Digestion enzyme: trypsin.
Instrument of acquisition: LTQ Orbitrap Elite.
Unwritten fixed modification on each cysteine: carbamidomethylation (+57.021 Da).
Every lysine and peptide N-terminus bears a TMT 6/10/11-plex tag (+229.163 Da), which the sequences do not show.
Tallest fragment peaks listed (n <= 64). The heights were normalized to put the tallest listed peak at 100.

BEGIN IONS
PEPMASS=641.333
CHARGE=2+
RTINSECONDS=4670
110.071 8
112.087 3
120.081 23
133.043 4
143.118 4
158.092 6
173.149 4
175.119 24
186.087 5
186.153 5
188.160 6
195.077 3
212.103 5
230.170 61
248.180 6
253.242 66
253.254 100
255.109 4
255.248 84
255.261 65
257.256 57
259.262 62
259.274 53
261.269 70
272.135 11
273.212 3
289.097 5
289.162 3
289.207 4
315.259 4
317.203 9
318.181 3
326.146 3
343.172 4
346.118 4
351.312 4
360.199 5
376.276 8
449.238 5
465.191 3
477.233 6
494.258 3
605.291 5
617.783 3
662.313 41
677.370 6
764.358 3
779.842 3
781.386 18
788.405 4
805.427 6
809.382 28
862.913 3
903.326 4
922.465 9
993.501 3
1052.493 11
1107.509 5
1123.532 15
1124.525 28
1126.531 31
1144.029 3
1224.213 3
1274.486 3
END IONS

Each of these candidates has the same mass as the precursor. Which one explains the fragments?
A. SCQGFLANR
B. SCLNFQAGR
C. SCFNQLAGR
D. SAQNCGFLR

Best fit: A

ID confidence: 99%
Assigned peaks: 230.170 [intact tag], 662.313 [b4], 809.382 [b5], 175.119 [y1], 120.081 [immonium F], 781.386 [a5], 272.135 [y2-17], 317.203 [b1], 922.465 [b6], 477.233 [b2], 158.092 [y1-17], 805.427 [y7], 677.370 [y6], 449.238 [a2], 360.199 [y3], 605.291 [b3], 289.207 [a1], 343.172 [y3-17], 788.405 [y7-17], 133.043 [immonium C(cam)], 289.162 [y2], 993.501 [b7], 112.087 [immonium R-17]